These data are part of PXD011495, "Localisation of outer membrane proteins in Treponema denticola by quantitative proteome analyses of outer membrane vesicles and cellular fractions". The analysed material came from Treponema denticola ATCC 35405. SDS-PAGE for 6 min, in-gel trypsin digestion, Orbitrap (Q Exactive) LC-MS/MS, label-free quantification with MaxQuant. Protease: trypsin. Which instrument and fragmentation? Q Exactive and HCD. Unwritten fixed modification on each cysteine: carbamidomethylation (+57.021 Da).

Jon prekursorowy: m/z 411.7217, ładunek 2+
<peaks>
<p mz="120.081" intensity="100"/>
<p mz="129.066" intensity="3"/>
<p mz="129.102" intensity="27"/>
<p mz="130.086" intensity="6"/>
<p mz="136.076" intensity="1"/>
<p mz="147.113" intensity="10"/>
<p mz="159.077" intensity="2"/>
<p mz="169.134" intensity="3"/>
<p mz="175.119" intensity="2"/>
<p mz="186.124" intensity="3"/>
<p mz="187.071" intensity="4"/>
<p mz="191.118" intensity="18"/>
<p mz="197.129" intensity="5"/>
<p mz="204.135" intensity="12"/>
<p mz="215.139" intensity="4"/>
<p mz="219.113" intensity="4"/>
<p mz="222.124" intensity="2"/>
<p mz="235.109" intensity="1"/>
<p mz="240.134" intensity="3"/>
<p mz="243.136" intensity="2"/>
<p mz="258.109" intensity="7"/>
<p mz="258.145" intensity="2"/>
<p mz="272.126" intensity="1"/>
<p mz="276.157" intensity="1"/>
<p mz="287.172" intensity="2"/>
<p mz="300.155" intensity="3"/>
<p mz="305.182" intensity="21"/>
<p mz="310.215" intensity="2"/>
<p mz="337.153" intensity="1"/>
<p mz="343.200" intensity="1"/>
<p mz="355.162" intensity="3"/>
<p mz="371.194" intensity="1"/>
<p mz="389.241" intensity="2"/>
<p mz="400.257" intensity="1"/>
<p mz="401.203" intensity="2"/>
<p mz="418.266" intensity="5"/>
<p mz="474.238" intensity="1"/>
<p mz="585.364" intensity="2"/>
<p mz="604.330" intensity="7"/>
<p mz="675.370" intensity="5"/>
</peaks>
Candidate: FAGEITGK
Confidence: 0.99
Alternatives: none in contention
Mods: none
Chemical formula: C37H59N9O12
Error: +0.6 ppm
Explained intensity: 90%
Cleavages seen: 6 of 7
Source protein: Iron compound ABC transporter, periplasmic iron compound-binding protein, putative (TDE_0748, Q73PP9)
Location: 203-210
Measured neutral mass: 821.429 Da
Residues the ladder does not order: G3-E4
Fragment matches:
mz,ion
120.081,Imm-F
129.066,internal AG
129.102,y1-H2O
130.086,y1-NH3
147.113,y1
159.077,internal TG
186.124,y2-H2O
187.071,internal GE
191.118,a2
197.129,internal IT-H2O
204.135,y2
215.139,internal IT
219.113,b2
243.136,internal EI
258.109,internal AGE
287.172,y3-H2O
300.155,internal GEI
305.182,y3
371.194,internal AGEI
400.257,y4-H2O
401.203,internal GEIT
418.266,y4
604.330,y6
675.370,y7